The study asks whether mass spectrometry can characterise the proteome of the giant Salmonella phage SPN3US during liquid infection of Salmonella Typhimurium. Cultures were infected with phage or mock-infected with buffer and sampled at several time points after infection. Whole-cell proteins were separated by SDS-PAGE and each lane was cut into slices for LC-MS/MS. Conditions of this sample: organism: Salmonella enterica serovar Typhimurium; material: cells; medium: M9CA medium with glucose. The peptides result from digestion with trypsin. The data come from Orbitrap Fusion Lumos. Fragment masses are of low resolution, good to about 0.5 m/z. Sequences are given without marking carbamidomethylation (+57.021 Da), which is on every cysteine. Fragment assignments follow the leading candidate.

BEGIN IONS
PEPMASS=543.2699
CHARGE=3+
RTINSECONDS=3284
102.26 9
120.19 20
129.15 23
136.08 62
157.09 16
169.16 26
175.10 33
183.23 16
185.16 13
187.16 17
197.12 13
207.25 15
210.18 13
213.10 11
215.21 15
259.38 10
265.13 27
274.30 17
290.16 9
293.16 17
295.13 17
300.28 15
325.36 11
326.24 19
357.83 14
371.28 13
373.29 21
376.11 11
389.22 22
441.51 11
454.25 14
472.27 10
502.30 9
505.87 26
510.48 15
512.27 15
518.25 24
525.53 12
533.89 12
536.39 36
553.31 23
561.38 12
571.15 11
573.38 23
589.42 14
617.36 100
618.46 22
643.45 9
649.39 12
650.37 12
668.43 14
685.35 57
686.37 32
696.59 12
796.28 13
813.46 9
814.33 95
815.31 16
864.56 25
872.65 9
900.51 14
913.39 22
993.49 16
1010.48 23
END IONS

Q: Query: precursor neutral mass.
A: Using (m/z − 1.00728) × 3, the mass is 1626.788 Da.

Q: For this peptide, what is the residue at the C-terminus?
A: The residue is arginine (R).

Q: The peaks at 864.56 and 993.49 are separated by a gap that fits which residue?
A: Observed 128.93, residue mass 129.04, matched to glutamate (E).

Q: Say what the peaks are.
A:
ion	m/z
y1	175.10
y2	290.16
y4	536.39
y5	649.39
y5^2	325.36
y8	864.56
y9	993.49
y10^2	561.38
y12^2	668.43
b2	293.16
y3-18	371.28
b5-18	617.36
a2	265.13
y3 or y7^2	389.22
immonium F	120.19
immonium Y	136.08
b5-18 M+1	618.46

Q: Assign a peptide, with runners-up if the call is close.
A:
1) YEVDKESGALFVDR, 99%

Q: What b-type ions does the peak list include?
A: b2.

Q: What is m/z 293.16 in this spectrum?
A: m/z 293.16 represents b2, namely the first 2 residues (YE), charge 1+.